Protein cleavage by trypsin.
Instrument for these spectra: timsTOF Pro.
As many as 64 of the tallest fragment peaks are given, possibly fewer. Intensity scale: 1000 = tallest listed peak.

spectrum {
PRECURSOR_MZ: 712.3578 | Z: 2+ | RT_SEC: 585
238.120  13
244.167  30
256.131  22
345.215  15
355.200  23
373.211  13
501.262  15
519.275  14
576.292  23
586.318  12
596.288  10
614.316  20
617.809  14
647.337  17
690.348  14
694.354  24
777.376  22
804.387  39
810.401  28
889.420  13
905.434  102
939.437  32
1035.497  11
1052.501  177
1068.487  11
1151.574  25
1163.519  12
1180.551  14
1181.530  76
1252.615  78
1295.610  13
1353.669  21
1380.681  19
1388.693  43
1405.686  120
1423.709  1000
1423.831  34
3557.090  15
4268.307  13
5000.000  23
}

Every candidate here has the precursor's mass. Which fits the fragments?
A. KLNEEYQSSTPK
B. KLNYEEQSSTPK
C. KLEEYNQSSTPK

A = KLNEEYQSSTPK. Matched b and y ions per candidate: 12 for A, 9 for B and 8 for C.

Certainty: 99%
Matched peaks:
244.167 → y2
345.215 → y3
519.275 → y5
647.337 → y6
810.401 → y7
939.437 → y8
1068.487 → y9
1295.610 → y11
614.316 → b5
777.376 → b6
905.434 → b7
1180.551 → b10
501.262 → y5-H2O
1163.519 → b10-NH3
586.318 → a5
1423.709 → parent